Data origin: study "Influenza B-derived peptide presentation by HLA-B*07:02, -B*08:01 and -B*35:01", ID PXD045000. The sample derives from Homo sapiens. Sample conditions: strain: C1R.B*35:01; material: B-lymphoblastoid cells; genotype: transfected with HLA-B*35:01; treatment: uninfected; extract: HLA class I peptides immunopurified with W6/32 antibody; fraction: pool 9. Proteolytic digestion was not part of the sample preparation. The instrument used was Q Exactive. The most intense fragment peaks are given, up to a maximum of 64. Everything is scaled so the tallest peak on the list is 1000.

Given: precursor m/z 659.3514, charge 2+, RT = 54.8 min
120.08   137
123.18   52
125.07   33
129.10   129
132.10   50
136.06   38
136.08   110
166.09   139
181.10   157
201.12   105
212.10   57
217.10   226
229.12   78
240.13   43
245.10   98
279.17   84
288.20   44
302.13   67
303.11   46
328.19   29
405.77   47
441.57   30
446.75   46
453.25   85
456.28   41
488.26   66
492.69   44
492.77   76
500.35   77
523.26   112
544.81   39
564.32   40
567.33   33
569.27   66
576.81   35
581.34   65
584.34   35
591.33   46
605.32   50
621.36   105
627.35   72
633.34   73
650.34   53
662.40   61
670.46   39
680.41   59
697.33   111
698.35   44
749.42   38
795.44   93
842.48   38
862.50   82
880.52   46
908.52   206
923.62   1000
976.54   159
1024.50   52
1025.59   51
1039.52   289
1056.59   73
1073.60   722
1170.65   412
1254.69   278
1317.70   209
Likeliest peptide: M(ox)PPNLQKVDLF 0.99
Calculated mass: 1316.6799 Da
Share of listed intensity explained: 47%
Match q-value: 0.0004
Protein match: DNA replication complex GINS protein SLD5 (GINS4, Q9BRT9)
Location: 149-159
Measured neutral mass: 1316.688 Da
Peak annotations: 120.08 is Imm-F | 166.09 is y1 | 181.10 is b2-CH4SO | 217.10 is a2 | 245.10 is b2 | 279.17 is y2 | 328.19 is int(VDL) | 453.25 is int(PNLQ) | 456.28 is int(KVDL) | 569.27 is b5 | 576.81 is b10^2 | 581.34 is int(PNLQK) | 621.36 is y5 | 627.35 is precursor-CH4SO^2 | 633.34 is b6-CH4SO | 650.34 is precursor-H2O^2 | 680.41 is int(PNLQKV) | 697.33 is b6 | 749.42 is y6 | 862.50 is y7 | 976.54 is y8 | 1039.52 is b9 | 1073.60 is y9 | 1170.65 is y10